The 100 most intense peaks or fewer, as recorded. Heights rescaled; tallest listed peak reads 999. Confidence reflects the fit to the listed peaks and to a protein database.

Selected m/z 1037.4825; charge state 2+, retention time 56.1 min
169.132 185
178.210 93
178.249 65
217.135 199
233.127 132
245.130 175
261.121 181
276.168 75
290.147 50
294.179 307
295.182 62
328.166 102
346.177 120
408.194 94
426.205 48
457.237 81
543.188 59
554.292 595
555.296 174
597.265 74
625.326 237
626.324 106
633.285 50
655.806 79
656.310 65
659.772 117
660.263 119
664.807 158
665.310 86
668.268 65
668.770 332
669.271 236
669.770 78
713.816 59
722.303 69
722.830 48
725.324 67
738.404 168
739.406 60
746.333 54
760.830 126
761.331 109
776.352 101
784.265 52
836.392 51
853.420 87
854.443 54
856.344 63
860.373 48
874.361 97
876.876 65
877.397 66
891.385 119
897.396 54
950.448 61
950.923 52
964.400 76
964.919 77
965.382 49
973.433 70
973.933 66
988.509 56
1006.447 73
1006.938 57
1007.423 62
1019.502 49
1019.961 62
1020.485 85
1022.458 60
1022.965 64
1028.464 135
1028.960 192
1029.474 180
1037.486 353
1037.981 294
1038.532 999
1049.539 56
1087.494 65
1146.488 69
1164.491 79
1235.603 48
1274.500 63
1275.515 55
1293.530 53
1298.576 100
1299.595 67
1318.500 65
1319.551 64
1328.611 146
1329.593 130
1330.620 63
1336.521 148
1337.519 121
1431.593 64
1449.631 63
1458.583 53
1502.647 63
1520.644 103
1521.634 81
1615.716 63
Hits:
#1 LMTLGDDGPSPVDIAPYFK and a calcium ion in place of two protons (+37.947 Da), position not fixed by the fragments (highly likely, 90%)
Protein match: PrxR (A0A0A7U1B7) | Precursor neutral mass: 2072.950 Da
Peak identities: a2 217.135; PY-CO internal 233.127; b2 245.130; PY internal 261.121; y2-H2O 276.168; y2 294.179; y2 iso1 295.182; b3-H2O 328.166; b3 346.177; y3 457.237; y4 554.292; y4 iso1 555.296; y5 625.326; y5 iso1 626.324; y12-H2O^2+ 655.806; y12-H2O^2+ iso1 656.310; y12^2+ 664.807; y12^2+ iso1 665.310; y13-NH3^2+ 713.816; y6 738.404; y6 iso1 739.406; b7 746.333; y7-NH3 874.361; y7 891.385; y8-NH3 973.433; precursor-H2O^2+ 1028.464; precursor-NH3^2+ 1028.960; y9 1087.494; b13-H2O 1318.500; y12 1328.611; b13 1336.521; b13 iso1 1337.519; b14-H2O 1431.593; b14 1449.631; b15-H2O 1502.647; b15 1520.644; b15 iso1 1521.634

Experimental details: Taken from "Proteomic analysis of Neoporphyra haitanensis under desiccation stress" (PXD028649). In terms of species, the sample is from Pyropia haitanensis. Sample details: material: thalli; treatment: desiccation to 5% relative water content. Peptides were generated by digestion with trypsin. Fragmentation: HCD; instrument: Orbitrap Fusion Lumos.